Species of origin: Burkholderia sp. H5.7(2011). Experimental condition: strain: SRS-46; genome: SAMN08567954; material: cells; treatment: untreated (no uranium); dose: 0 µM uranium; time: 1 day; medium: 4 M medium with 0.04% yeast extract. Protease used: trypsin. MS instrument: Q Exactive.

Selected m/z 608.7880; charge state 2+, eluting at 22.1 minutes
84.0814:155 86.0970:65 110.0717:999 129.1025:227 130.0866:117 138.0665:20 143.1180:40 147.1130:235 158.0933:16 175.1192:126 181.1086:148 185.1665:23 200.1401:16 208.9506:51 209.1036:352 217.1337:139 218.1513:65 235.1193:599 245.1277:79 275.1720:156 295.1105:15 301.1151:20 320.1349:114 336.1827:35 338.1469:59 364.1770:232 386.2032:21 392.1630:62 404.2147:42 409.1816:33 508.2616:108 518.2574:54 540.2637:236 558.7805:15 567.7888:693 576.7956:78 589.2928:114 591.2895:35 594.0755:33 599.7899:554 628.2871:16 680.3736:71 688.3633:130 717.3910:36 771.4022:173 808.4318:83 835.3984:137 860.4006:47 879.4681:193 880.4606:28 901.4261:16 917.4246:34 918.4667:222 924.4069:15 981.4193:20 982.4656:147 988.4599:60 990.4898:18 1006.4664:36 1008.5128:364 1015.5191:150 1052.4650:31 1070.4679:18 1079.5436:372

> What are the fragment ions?
84.08	imm(K-NH3)
110.07	imm(H)
129.10	y1-H2O
130.09	y1-NH3
147.11	y1
200.14	y2-H2O
217.13	internal-PF-CO
218.15	y2
235.12	b2
245.13	internal-PF
275.17	y3
295.11	internal-FM[Oxidation]
301.12	internal-NEG
364.18	b3-H2O
386.20	y4-H2O
392.16	internal-PFM[Oxidation]
404.21	y4
508.26	y10-CH4SO^2+
518.26	y5
540.26	y10^2+
576.80	precursor-CH4SO^2+
589.29	y6
599.79	precursor-H2O^2+
628.29	b5
688.36	y7
771.40	y8-CH4SO
835.40	y8
918.47	y9-CH4SO
924.41	b8-H2O
981.42	b9-H2O
982.47	y9
1015.52	y10-CH4SO
1052.47	b10-H2O
1070.47	b10

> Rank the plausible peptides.
HPFM[Oxidation]VANEGAK (probable)
Likely also present: HAEAQGYSVVR/2 at m/z 608.81, with y1 175.12, b2 209.10, b3 338.15, b4 409.18, y6 680.37, y7 808.43, y8 879.47, y9 1008.51, y10 1079.54